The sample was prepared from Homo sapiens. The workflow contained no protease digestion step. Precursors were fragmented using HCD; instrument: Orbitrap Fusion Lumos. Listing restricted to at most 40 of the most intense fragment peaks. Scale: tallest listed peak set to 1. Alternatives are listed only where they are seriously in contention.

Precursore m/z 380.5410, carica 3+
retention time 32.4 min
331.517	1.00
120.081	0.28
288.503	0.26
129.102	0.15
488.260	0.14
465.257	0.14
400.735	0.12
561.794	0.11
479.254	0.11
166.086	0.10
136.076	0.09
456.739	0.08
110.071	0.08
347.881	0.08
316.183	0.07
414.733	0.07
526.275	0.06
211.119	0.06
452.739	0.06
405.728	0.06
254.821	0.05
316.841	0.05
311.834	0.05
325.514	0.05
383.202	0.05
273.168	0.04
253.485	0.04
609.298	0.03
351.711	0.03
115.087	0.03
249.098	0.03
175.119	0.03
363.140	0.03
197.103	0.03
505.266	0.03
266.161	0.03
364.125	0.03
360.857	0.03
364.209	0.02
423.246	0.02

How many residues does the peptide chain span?
The peptide has 9 residues.

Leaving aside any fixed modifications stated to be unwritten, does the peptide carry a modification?
No reportable modification.

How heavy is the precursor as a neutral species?
It is 1138.601 Da, since (m/z − 1.00728) × 3 gives that value.

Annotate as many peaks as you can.
120.081 = imm(F); 479.254 = b8-17^2; 166.086 = y1; 456.739 = y7^2; 414.733 = b7-17^2; 526.275 = y8-17^2; 211.119 = b2-17; 383.202 = y6^2; 609.298 = y5; 266.161 = b4^2; 364.209 = b6-17^2; 423.246 = b7^2

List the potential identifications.
ARFRGRTEF
Confidence: 0.99

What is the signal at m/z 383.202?
m/z 383.202 is due to y6^2, that is, the last 6 residues (RGRTEF), charge 2+.

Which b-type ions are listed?
b4 and b7.

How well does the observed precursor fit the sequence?
theoretical_mz=380.5405; error=+1.4 ppm.

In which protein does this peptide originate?
Sialoadhesin (SIGLEC1, Q9BZZ2), residues 81 to 89.